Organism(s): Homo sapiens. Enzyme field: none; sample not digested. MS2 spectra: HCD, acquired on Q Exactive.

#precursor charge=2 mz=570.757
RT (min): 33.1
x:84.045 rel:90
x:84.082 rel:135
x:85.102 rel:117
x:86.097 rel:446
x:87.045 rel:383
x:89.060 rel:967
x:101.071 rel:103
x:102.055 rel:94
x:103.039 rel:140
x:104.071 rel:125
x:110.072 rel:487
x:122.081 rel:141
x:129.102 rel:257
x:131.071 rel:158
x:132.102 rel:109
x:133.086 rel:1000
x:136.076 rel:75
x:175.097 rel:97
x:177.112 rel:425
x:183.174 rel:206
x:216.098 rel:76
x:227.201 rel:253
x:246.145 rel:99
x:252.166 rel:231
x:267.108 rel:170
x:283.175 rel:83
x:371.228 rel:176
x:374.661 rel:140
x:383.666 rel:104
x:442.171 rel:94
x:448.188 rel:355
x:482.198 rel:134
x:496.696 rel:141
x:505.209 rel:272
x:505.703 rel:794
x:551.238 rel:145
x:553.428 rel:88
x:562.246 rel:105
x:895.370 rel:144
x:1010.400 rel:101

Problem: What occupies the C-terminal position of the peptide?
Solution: Leucine or isoleucine (L/I).

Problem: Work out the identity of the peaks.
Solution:
* 132.10 = y_1 +L
* 246.15 = y_2 +N
* 267.11 = b_2 +HE
* 551.24 = b_4 +FH
* 383.67 = b_6^2 +SQ
* 895.37 = b_7 +E
* 448.19 = b_7^2
* 505.21 = b_8^2 +N
* 374.66 = b_6-H2O^2
* 496.70 = b_8-NH3^2
* 562.25 = prec-NH3^2
* 482.20 = internal HSQE
* 84.05 = E-H2O immonium
* 86.10 = L/I immonium
* 101.07 = Q immonium
* 102.06 = E immonium
* 110.07 = H immonium

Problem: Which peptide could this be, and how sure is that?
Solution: HEFHSQENL - 99%